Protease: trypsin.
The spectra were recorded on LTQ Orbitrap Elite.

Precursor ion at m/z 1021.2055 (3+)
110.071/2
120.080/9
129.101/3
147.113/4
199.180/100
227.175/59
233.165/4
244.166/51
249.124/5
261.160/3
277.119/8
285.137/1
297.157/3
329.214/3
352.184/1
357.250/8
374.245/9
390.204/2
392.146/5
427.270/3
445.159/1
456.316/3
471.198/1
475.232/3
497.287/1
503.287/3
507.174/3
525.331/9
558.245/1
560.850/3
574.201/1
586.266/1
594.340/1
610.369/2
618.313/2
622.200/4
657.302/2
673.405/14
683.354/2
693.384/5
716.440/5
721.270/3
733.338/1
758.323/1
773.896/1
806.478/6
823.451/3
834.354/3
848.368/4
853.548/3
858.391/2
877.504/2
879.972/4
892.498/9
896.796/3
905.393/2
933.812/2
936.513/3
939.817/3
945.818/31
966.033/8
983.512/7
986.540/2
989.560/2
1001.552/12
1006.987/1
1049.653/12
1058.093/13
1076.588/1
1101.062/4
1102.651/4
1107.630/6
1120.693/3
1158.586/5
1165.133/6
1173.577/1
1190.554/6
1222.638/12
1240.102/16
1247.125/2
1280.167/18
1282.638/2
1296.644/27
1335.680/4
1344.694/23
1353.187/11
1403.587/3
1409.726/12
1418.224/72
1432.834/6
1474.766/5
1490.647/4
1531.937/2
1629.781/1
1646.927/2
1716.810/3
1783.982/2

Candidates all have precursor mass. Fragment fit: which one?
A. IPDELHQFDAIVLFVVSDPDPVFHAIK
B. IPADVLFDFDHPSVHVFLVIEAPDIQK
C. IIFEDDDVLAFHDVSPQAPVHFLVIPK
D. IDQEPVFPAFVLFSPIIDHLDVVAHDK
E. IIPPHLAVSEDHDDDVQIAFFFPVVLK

C: IIFEDDDVLAFHDVSPQAPVHFLVIPK. Matched b and y ions per candidate: 2 for A, 4 for B, 35 for C, 2 for D and 4 for E.

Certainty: 99%
Ions assigned:
110.071  imm. H
120.080  imm. F
129.101  y1-18
147.113  y1
199.180  a2
227.175  b2
233.165  internal IF-28
244.166  y2
249.124  internal FE-28
261.160  internal IF
277.119  internal FE
285.137  internal FH
297.157  internal PQA
357.250  y3
374.245  b3
390.204  internal IFE
392.146  internal FED
427.270  y7^2
445.159  internal DDDV
456.316  y4
471.198  internal AFHD
497.287  internal VHFL
503.287  b4
507.174  internal FEDD
525.331  y9^2
560.850  y10^2
594.340  internal PVHFL
618.313  b5
673.405  y12^2
733.338  b6
848.368  b7
892.498  y16^2
896.796  y24^3
945.818  y25^3
966.033  y17^2
983.512  y26^3
1001.552  y18^2
1006.987  b18^2
1049.653  y9
1058.093  y19^2
1107.630  y20^2
1120.693  y10
1165.133  y21^2
1173.577  b21^2
1280.167  y23^2
1335.680  y24-18^2
1344.694  y24^2
1353.187  b24^2
1409.726  b25^2
1418.224  y25^2
1432.834  y13
1474.766  y26^2
1629.781  b14
1646.927  y15
1716.810  b15
1783.982  y16